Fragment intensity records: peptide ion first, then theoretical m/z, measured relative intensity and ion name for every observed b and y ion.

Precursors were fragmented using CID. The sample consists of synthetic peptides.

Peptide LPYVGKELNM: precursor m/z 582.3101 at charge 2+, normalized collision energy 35
'211.144','10' (b2); '264.101','6' (y2); '374.207','12' (b3); '377.185','1' (y3); '394.221','1' (b7^2+); '473.276','18' (b4); '477.242','11' (y8^2+); '506.228','1' (y4);
'507.785','11' (b9^2+); '525.768','100' (y9^2+); '530.297','4' (b5); '634.323','4' (y5); '658.392','2' (b6); '691.344','48' (y6); '787.435','4' (b7); '790.413','28' (y7);
'900.519','14' (b8); '953.476','31' (y8); '1014.562','7' (b9); '1050.529','3' (y9)

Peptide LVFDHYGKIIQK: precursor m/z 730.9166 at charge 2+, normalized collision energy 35
'213.160','6' (b2); '275.171','13' (y2); '360.228','4' (b3); '388.255','21' (y3); '425.263','2' (y7^2+); '475.255','17' (b4); '480.751','3' (b8^2+); '493.793','62' (y8^2+);
'501.340','24' (y4); '537.293','7' (b9^2+); '551.306','16' (y9^2+); '593.835','14' (b10^2+); '612.314','27' (b5); '624.840','100' (y10^2+); '629.434','8' (y5); '657.864','37' (b11^2+);
'674.375','22' (y11^2+); '686.456','55' (y6); '775.377','38' (b6); '832.399','15' (b7); '849.519','58' (y7); '960.494','28' (b8); '986.578','68' (y8); '1073.578','23' (b9);
'1101.605','18' (y9); '1186.662','70' (b10); '1248.674','17' (y10); '1314.720','19' (b11)

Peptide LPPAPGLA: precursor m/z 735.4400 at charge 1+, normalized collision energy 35
'211.144','1' (b2); '308.197','4' (b3); '357.213','100' (y4); '379.234','51' (b4); '428.250','2' (y5); '476.287','4' (b5); '525.303','50' (y6); '533.308','7' (b6);
'622.356','71' (y7); '646.392','79' (b7)

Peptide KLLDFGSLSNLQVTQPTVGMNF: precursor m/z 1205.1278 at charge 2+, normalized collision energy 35
'468.191','4' (y4); '470.297','2' (b4); '567.260','4' (y5); '617.366','2' (b5); '668.307','2' (y6); '674.387','1' (b6); '761.419','2' (b7); '765.360','80' (y7);
'822.951','2' (b15^2+); '871.478','1' (b16^2+); '874.503','8' (b8); '893.419','10' (y8); '922.002','1' (b17^2+); '961.535','5' (b9); '971.536','10' (b18^2+); '994.466','16' (y9);
'1000.047','3' (b19^2+); '1065.567','8' (b20^2+); '1075.578','7' (b10); '1093.535','9' (y10); '1122.588','8' (b21^2+); '1188.662','17' (b11); '1221.593','4' (y11); '1316.721','22' (b12);
'1334.677','4' (y12); '1415.789','40' (b13); '1448.720','2' (y13); '1516.837','23' (b14); '1535.752','5' (y14); '1644.896','100' (b15); '1648.836','2' (y15); '1792.890','2' (y17);
'1842.996','5' (b17); '1939.958','2' (y18); '1942.064','14' (b18)

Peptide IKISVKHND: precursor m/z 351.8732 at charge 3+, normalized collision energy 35
'134.045','5' (y1); '242.186','9' (b2); '248.088','9' (y2); '257.124','5' (y4^2+); '385.147','5' (y3); '403.766','9' (b7^2+); '406.717','100' (y7^2+); '460.787','18' (b8^2+);
'470.764','98' (y8^2+); '513.242','5' (y4); '612.310','5' (y5); '699.342','7' (y6)

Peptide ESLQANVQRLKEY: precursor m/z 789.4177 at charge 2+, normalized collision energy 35
'311.124','2' (y2); '330.166','1' (b3); '439.219','9' (y3); '458.225','2' (b4); '513.770','6' (b9^2+); '525.291','2' (y8^2+); '529.262','2' (b5); '552.303','8' (y4);
'560.809','3' (y9^2+); '570.312','3' (b10^2+); '624.838','17' (y10^2+); '634.359','14' (b11^2+); '643.305','6' (b6); '681.380','19' (y11^2+); '698.881','100' (b12^2+); '708.404','22' (y5);
'724.896','19' (y12^2+); '742.373','5' (b7); '836.462','17' (y6); '870.432','2' (b8); '935.531','10' (y7); '1026.533','15' (b9); '1049.574','18' (y8); '1120.611','20' (y9);
'1139.617','31' (b10); '1248.670','3' (y10); '1267.712','9' (b11)